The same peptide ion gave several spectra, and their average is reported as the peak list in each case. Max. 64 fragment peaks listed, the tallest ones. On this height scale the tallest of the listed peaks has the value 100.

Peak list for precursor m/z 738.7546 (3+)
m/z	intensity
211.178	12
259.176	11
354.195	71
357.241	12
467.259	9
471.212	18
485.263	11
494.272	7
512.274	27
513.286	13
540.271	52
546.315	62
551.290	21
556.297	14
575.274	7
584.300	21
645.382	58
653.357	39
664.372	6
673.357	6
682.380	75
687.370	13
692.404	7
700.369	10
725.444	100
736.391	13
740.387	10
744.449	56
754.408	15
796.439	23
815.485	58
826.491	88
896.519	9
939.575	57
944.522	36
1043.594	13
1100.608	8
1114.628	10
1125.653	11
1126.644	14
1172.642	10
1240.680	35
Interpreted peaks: b5-H2O = 467.26; b5 = 485.26; y6 = 546.32; y7 = 645.38; y8 = 744.45; y9 = 815.49; y10 = 944.52; y11 = 1043.59; y12 = 1114.63
Candidate: GSLNLLAGLGGFAVEAVVGAAVTK (90%)
Monoisotopic mass: 2213.2420 Da | Matched intensity: 27% | Backbone bonds with an ion: 8 of 23 | Residues the ladder does not order: G1-L5, L6-F12, G19-K24

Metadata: This sample is of Zea mays origin. Fragmentation: CID.